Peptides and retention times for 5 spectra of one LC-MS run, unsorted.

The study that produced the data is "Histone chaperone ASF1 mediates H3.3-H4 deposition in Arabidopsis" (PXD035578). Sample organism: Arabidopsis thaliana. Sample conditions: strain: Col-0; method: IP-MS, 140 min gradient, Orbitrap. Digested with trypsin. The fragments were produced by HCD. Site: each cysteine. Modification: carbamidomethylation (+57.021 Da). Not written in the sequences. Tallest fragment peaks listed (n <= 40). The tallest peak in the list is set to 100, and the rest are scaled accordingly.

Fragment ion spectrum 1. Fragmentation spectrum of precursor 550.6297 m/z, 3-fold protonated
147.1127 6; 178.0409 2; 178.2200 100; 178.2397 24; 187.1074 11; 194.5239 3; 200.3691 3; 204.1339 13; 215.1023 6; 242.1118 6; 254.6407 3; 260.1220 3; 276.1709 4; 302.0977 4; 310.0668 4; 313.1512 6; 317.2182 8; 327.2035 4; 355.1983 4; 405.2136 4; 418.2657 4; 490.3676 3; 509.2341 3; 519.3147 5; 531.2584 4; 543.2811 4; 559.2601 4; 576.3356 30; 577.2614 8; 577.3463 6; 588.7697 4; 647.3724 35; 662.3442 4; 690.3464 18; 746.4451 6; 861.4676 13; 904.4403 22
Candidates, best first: {"FKEGDLVDVAGTTIGK": "99%"}
Explained peaks: 147.1127 -> y1; 187.1074 -> y2-NH3; 204.1339 -> y2; 215.1023 -> internal-VD; 242.1118 -> internal-GTT-H2O; 260.1220 -> internal-GTT; 276.1709 -> b2; 302.0977 -> internal-EGD; 317.2182 -> y3; 405.2136 -> b3; 418.2657 -> y4; 519.3147 -> y5; 576.3356 -> y6; 577.2614 -> b5; 647.3724 -> y7; 690.3464 -> b6; 746.4451 -> y8; 861.4676 -> y9; 904.4403 -> b8
RT (min): 77.6

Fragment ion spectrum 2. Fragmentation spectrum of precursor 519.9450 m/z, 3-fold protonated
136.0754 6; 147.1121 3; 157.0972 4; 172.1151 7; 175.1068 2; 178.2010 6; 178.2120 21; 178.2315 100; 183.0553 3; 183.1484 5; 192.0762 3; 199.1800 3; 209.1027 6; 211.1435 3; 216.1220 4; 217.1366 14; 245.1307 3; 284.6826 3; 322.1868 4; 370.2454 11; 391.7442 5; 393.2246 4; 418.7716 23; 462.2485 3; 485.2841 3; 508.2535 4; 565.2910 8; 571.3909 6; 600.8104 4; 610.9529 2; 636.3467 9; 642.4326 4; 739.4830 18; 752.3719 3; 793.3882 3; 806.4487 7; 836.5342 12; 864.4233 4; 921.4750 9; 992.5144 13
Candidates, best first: {"MLLAHADAVDAFRK": "99%"}
Explained peaks: 147.1121 -> y1; 217.1366 -> a2; 245.1307 -> b2; 322.1868 -> internal-LAH; 393.2246 -> internal-LAHA; 565.2910 -> y10²⁺; 600.8104 -> y11²⁺; 636.3467 -> y5; 752.3719 -> b7; 806.4487 -> y7; 921.4750 -> y8; 992.5144 -> y9
RT (min): 60.3

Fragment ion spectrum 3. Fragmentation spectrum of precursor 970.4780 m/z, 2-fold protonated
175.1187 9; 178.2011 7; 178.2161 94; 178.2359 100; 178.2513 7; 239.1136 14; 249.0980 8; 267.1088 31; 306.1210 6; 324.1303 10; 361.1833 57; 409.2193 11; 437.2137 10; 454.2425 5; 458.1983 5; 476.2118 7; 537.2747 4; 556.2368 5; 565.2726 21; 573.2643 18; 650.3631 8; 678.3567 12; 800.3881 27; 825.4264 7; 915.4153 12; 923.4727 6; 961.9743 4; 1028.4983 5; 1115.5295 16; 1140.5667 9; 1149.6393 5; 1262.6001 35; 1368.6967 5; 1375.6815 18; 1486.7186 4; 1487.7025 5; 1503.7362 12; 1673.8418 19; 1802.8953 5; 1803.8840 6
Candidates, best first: {"HEGLQIFSIDVQPN(+0.98)GER": "99%"}
Explained peaks: 175.1187 -> y1; 239.1136 -> a2; 249.0980 -> b2-H2O; 267.1088 -> b2; 306.1210 -> b3-H2O; 324.1303 -> b3; 361.1833 -> y3; 409.2193 -> a4; 437.2137 -> b4; 458.1983 -> y4-H2O; 476.2118 -> y4; 537.2747 -> a5; 556.2368 -> y5-NH3; 565.2726 -> b5; 573.2643 -> y5; 650.3631 -> a6; 678.3567 -> b6; 800.3881 -> y7; 825.4264 -> b7; 915.4153 -> y8; 1028.4983 -> y9; 1115.5295 -> y10; 1140.5667 -> b10; 1262.6001 -> y11; 1375.6815 -> y12; 1486.7186 -> y13-NH3; 1503.7362 -> y13; 1673.8418 -> y15; 1802.8953 -> y16; 1803.8840 -> y16 13C
RT (min): 96.0

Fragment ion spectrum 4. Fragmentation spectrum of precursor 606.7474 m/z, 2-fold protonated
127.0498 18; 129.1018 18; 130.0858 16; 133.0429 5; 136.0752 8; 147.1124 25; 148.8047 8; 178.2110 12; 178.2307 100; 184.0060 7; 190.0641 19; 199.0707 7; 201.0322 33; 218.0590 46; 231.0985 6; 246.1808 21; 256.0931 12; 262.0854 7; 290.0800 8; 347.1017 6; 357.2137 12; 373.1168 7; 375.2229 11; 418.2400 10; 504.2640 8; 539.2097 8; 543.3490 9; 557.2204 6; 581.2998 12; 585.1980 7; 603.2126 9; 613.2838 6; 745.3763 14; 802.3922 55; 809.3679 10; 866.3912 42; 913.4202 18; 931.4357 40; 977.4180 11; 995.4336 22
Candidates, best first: {"GCEGGM(+15.99)TEEVK": "99%"}
Explained peaks: 129.1018 -> y1-H2O; 130.0858 -> y1-NH3; 133.0429 -> imm C(cam); 147.1124 -> y1; 190.0641 -> a2; 218.0590 -> b2; 246.1808 -> y2; 262.0854 -> internal-GGM(+15.99); 347.1017 -> b3; 357.2137 -> y3-H2O; 375.2229 -> y3; 504.2640 -> y4; 745.3763 -> y7-CH4SO; 802.3922 -> y8-CH4SO; 809.3679 -> y7; 866.3912 -> y8; 931.4357 -> y9-CH4SO; 977.4180 -> y9-H2O; 995.4336 -> y9
RT (min): 9.1

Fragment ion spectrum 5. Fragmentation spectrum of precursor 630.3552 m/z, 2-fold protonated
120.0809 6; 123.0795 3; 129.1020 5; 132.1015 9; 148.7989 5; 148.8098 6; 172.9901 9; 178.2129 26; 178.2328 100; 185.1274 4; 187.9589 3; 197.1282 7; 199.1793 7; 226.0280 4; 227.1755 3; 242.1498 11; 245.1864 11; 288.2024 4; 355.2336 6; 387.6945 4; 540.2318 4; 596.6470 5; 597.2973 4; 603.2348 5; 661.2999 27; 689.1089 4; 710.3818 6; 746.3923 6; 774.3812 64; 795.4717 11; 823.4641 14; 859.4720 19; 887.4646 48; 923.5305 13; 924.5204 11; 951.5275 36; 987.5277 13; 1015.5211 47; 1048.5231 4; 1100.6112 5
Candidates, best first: {"M(+15.99)VREELLQLL": "99%"}
Explained peaks: 132.1015 -> y1; 227.1755 -> y2-H2O; 245.1864 -> y2; 355.2336 -> y3-H2O; 387.6945 -> b6²⁺; 597.2973 -> b5-CH4SO; 661.2999 -> b5; 710.3818 -> b6-CH4SO; 774.3812 -> b6; 823.4641 -> b7-CH4SO; 859.4720 -> a7; 887.4646 -> b7; 951.5275 -> b8-CH4SO; 987.5277 -> a8; 1015.5211 -> b8
RT (min): 111.4